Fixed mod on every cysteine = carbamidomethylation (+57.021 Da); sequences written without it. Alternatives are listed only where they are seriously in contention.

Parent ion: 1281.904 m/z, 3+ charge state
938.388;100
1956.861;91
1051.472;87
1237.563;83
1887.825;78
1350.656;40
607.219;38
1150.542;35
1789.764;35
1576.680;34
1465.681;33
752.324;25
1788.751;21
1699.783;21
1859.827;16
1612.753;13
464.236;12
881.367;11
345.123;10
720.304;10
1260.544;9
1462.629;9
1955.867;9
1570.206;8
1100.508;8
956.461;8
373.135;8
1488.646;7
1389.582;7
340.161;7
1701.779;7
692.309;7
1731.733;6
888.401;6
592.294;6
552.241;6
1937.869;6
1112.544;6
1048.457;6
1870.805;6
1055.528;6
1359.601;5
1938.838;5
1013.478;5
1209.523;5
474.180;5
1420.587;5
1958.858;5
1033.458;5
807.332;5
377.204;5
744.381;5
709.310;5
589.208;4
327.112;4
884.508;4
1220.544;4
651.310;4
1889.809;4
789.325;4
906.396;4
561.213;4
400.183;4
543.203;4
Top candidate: GVNEECSGPGLHPQNPDVPCSFDLSVLGECQSTEK
Est. probability: 99%
Modifications: only the fixed ones
Share of listed intensity explained: 82%
Cleavages seen: 19 of 34
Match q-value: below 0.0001
Organism: Schistosoma mansoni
Annotation:
- 327.112: int(PCS-H2O)
- 340.161: int(PQN)
- 345.123: int(PCS)
- 373.135: int(NEE)
- 377.204: y3
- 400.183: b4
- 464.236: y4
- 552.241: int(PQNPD)
- 592.294: y5
- 607.219: int(PCSFD)
- 651.310: int(PQNPDV)
- 720.304: int(PCSFDL)
- 752.324: y6
- 881.367: y7
- 938.388: y8
- 1033.458: y9-H2O
- 1051.472: y9
- 1150.542: y10
- 1220.544: y11-NH3
- 1237.563: y11
- 1350.656: y12
- 1462.629: b14
- 1465.681: y13
- 1576.680: b15
- 1612.753: y14
- 1699.783: y15
- 1788.751: b17
- 1789.764: b17 13C
- 1859.827: y16
- 1870.805: b18-NH3
- 1887.825: b18
- 1956.861: y17

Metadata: Source organism: Schistosoma mansoni. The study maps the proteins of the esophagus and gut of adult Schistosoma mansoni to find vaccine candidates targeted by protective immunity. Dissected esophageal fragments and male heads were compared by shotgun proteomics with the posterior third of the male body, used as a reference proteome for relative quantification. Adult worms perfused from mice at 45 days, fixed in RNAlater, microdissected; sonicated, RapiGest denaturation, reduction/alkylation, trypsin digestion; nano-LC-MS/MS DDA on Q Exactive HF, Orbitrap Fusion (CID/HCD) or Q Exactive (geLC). Conditions of this sample: material: esophageal fragment; time: adult, 45 days after mouse infection. Proteins were digested with trypsin.